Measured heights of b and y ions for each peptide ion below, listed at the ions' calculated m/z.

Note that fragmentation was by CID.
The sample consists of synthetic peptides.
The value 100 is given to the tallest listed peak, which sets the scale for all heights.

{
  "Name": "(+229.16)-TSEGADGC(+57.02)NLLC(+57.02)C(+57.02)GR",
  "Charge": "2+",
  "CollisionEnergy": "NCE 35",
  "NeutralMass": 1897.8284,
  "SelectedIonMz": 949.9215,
  "peaks": [[331.218, 4, "b(1)+"], [392.171, 2, "y(3)+"], [418.250, 3, "b(2)+"], [547.292, 15, "b(3)+"], [552.202, 6, "y(4)+"], [604.314, 5, "b(4)+"], [648.268, 2, "y(11)++"], [665.286, 6, "y(5)+"], [675.351, 9, "b(5)+"], [676.779, 2, "y(12)++"], [778.370, 4, "y(6)+"], [790.378, 99, "b(6)+"], [847.399, 3, "b(7)+"], [892.413, 3, "y(7)+"], [1007.430, 3, "b(8)+"], [1052.443, 2, "y(8)+"], [1109.465, 100, "y(9)+"], [1121.473, 6, "b(9)+"], [1224.492, 9, "y(10)+"], [1234.557, 9, "b(10)+"], [1295.529, 2, "y(11)+"], [1347.641, 12, "b(11)+"], [1352.550, 17, "y(12)+"], [1481.593, 2, "y(13)+"], [1507.672, 4, "b(12)+"], [1568.625, 6, "y(14)+"], [1724.724, 2, "b(14)+"]]
}

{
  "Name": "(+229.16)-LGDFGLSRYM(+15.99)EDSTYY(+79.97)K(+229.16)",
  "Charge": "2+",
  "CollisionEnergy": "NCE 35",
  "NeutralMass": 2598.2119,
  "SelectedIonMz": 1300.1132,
  "peaks": [[376.276, 7, "y(1)+"], [400.276, 2, "b(2)+"], [515.303, 45, "b(3)+"], [619.305, 6, "y(2)+"], [619.840, 2, "b(9)++"], [662.371, 4, "b(4)+"], [719.393, 4, "b(5)+"], [757.879, 1, "b(11)++"], [762.812, 2, "y(9)++"], [782.369, 7, "y(3)+"], [815.393, 5, "b(12)++"], [832.477, 9, "b(6)+"], [858.909, 4, "b(13)++"], [883.416, 6, "y(4)+"], [884.379, 4, "y(11)++"], [919.509, 6, "b(7)+"], [940.921, 6, "y(12)++"], [969.431, 5, "y(13)++"], [970.448, 100, "y(5)+"], [990.964, 1, "b(15)++"], [1042.966, 19, "y(14)++"], [1075.610, 12, "b(8)+"], [1085.475, 16, "y(6)+"], [1100.479, 4, "y(15)++"], [1112.479, 74, "b(16)++"], [1128.990, 9, "y(16)++"], [1214.518, 11, "y(7)+"], [1238.673, 19, "b(9)+"], [1361.553, 3, "y(8)+"], [1385.708, 5, "b(10)+"], [1514.751, 10, "b(11)+"], [1524.617, 4, "y(9)+"], [1629.778, 62, "b(12)+"], [1716.810, 1, "b(13)+"], [1767.750, 2, "y(11)+"], [1817.858, 2, "b(14)+"], [1937.855, 2, "y(13)+"], [1980.921, 3, "b(15)+"]]
}

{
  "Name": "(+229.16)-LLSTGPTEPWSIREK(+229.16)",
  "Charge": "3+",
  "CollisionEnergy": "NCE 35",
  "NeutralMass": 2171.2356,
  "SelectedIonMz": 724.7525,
  "peaks": [[331.213, 1, "y(3)++"], [343.254, 14, "b(1)+"], [376.276, 20, "y(1)+"], [431.271, 2, "y(5)++"], [456.338, 12, "b(2)+"], [505.318, 19, "y(2)+"], [524.311, 2, "y(6)++"], [543.370, 10, "b(3)+"], [572.837, 100, "y(7)++"], [637.359, 5, "y(8)++"], [644.418, 17, "b(4)+"], [661.419, 5, "y(3)+"], [687.883, 7, "y(9)++"], [701.440, 14, "b(5)+"], [736.409, 8, "y(10)++"], [764.920, 13, "y(11)++"], [774.503, 2, "y(4)+"], [798.492, 3, "b(6)+"], [815.444, 13, "y(12)++"], [834.470, 7, "b(13)++"], [858.960, 38, "y(13)++"], [861.536, 12, "y(5)+"], [898.991, 5, "b(14)++"], [899.540, 13, "b(7)+"], [915.502, 44, "y(14)++"], [1028.583, 35, "b(8)+"], [1047.615, 1, "y(6)+"], [1144.668, 8, "y(7)+"], [1273.710, 2, "y(8)+"]]
}

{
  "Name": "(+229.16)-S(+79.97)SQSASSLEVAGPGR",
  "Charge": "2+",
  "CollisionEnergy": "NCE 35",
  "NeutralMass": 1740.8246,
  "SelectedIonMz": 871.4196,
  "peaks": [[329.193, 23, "y(3)+"], [343.185, 13, "y(7)++"], [386.215, 59, "y(4)+"], [397.169, 30, "b(1)+"], [399.727, 2, "y(8)++"], [443.243, 2, "y(9)++"], [457.252, 61, "y(5)+"], [484.201, 3, "b(2)+"], [486.759, 7, "y(10)++"], [556.320, 100, "y(6)+"], [612.259, 29, "b(3)+"], [629.823, 4, "y(13)++"], [673.339, 9, "y(14)++"], [685.363, 49, "y(7)+"], [699.291, 25, "b(4)+"], [770.328, 13, "b(5)+"], [798.447, 64, "y(8)+"], [857.360, 9, "b(6)+"], [885.479, 46, "y(9)+"], [944.392, 3, "b(7)+"], [972.511, 83, "y(10)+"], [1043.548, 64, "y(11)+"], [1057.476, 5, "b(8)+"], [1130.580, 72, "y(12)+"], [1186.519, 45, "b(9)+"], [1258.639, 46, "y(13)+"], [1285.587, 37, "b(10)+"], [1345.671, 86, "y(14)+"], [1356.625, 31, "b(11)+"], [1413.646, 21, "b(12)+"], [1510.699, 3, "b(13)+"], [1567.720, 17, "b(14)+"]]
}

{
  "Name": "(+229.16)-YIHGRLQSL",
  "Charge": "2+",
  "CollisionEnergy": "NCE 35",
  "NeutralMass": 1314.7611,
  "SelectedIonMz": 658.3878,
  "peaks": [[350.703, 3, "b(4)++"], [393.234, 73, "b(1)+"], [428.753, 47, "b(5)++"], [485.295, 27, "b(6)++"], [506.318, 63, "b(2)+"], [549.325, 77, "b(7)++"], [592.841, 40, "b(8)++"], [616.378, 7, "y(5)+"], [643.377, 57, "b(3)+"], [673.399, 47, "y(6)+"], [700.398, 10, "b(4)+"], [810.458, 100, "y(7)+"], [856.499, 7, "b(5)+"], [923.542, 80, "y(8)+"], [969.583, 3, "b(6)+"]]
}

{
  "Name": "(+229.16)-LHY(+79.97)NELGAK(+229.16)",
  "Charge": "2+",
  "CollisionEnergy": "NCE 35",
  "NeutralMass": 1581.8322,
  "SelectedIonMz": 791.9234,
  "peaks": [[343.254, 64, "b(1)+"], [376.276, 69, "y(1)+"], [419.197, 1, "b(4)++"], [447.313, 30, "y(2)+"], [480.313, 38, "b(2)+"], [504.334, 96, "y(3)+"], [540.260, 1, "b(6)++"], [568.771, 3, "b(7)++"], [604.289, 3, "b(8)++"], [617.418, 91, "y(4)+"], [620.800, 61, "y(8)++"], [723.343, 27, "b(3)+"], [746.461, 33, "y(5)+"], [837.386, 30, "b(4)+"], [860.504, 53, "y(6)+"], [966.428, 73, "b(5)+"], [1079.512, 71, "b(6)+"], [1103.534, 52, "y(7)+"], [1136.534, 35, "b(7)+"], [1207.571, 62, "b(8)+"], [1240.593, 100, "y(8)+"]]
}